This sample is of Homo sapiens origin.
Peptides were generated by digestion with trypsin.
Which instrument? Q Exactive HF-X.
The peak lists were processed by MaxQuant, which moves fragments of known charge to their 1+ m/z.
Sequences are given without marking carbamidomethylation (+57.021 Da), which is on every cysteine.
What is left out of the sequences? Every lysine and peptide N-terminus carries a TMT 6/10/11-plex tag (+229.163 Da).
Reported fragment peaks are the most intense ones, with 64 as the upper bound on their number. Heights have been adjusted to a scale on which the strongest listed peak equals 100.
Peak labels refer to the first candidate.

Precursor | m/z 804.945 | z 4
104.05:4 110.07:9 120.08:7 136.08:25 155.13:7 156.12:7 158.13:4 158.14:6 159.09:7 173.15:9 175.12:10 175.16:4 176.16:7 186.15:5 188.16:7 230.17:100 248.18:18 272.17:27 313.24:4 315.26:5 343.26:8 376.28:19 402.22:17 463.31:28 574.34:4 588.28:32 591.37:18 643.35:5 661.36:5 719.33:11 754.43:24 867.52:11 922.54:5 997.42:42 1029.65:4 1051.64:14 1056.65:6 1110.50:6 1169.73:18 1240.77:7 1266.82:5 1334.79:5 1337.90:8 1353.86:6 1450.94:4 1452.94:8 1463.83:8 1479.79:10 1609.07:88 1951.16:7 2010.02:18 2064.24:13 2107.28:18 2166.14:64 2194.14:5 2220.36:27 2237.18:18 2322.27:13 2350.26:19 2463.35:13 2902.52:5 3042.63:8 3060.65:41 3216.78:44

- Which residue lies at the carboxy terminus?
  Lysine, i.e. K.

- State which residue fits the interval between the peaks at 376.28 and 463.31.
  The gap comes to 87.03. The residue that fits is serine (S), residue mass 87.03.

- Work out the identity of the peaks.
  Imm-M: 104.05
Imm-Y: 136.08
intact tag: 230.17
y1+: 376.28
b2+: 402.22
y2+: 463.31
y3-NH3+: 574.34
b4+: 588.28
y3+: 591.37
b5+: 719.33
y4+: 754.43
y5+: 867.52
b7+: 997.42
y7+: 1051.64
int PKKED: 1056.65
b8+: 1110.50
y12+: 2107.28
b13+: 2166.14
y13+: 2220.36
b14+: 2237.18
a15+: 2322.27
b15+: 2350.26
b16+: 2463.35
prec+: 3216.78

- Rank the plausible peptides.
  1) GDADMYDLPKKEDALLYQSK, confident

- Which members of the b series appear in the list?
  b2, b4, b5, b7, b8, b13, b14, b15 and b16.